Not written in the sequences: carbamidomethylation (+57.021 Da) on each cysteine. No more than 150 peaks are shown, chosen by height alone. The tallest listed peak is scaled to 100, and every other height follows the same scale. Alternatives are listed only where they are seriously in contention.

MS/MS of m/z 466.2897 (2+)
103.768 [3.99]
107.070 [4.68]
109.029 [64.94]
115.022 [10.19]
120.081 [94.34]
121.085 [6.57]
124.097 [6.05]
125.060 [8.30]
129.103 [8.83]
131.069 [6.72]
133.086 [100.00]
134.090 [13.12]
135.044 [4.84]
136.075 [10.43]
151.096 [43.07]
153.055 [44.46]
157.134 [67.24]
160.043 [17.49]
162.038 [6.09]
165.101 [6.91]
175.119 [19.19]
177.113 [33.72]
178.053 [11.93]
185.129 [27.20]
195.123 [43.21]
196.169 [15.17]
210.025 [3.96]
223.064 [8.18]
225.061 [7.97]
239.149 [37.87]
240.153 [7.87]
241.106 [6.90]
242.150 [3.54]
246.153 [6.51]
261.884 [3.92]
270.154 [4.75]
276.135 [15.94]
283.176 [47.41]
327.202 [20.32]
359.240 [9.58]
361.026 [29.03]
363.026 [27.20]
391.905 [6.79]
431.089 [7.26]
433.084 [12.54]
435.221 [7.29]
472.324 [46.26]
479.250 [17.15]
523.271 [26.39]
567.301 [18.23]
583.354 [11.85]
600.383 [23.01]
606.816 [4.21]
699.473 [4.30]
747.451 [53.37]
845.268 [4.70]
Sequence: ALFQLLAR
Confidence: 0.99
Not ruled out: none
Modified residues: none | Mass error: -0.3 ppm | Bond coverage: 6 of 7
What each peak is: 120.081 imm. F, 121.085 imm. F isotope, 157.134 a2, 175.119 y1, 185.129 b2, 246.153 y2, 359.240 y3, 472.324 y4, 583.354 y5-NH3, 600.383 y5, 747.451 y6

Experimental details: Digestion was done with trypsin. MS used: Orbitrap Fusion. Processing: isotope clusters collapsed and converted to charge 1; other peaks left as measured.